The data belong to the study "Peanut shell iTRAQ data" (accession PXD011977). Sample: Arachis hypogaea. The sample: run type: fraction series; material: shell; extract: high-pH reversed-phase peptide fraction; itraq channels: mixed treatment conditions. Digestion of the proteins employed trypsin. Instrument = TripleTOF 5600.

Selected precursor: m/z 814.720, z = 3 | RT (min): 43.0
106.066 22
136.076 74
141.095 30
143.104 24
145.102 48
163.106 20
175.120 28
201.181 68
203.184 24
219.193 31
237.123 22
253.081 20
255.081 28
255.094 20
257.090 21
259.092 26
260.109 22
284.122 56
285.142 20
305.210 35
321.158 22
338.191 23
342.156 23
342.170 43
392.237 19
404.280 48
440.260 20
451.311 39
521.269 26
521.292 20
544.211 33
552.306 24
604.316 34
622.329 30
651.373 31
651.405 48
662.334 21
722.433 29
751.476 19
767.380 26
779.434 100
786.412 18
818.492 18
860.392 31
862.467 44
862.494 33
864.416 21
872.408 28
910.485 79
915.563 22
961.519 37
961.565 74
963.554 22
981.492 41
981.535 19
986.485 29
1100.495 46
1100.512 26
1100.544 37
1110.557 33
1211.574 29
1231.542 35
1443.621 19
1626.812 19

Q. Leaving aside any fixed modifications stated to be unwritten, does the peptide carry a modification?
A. Yep: an iTRAQ 8-plex tag on the N-terminus.

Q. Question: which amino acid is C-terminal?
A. Arginine, R.

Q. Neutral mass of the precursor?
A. Take the m/z, subtract 1.00728, multiply what remains by 3, and you get 2441.138 Da.

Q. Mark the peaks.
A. {"136.076": "imm. Y", "175.120": "y1", "305.210": "whole tag", "321.158": "y2-17", "392.237": "b1", "521.292": "b2", "552.306": "y4", "604.316": "b3-18", "622.329": "b3", "651.373": "y5", "722.433": "y6", "767.380": "b4-18", "779.434": "y7", "910.485": "y8", "981.535": "y9", "986.485": "b6", "1100.512": "b7", "1110.557": "y10", "1231.542": "b8", "1443.621": "b10-18"}

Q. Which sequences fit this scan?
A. (+304.21)-SETYSNNMTEAMGAVLTYR
Reliability: high
Alternative assignments: none in contention

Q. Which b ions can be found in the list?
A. b1, b2, b3, b6, b7 and b8.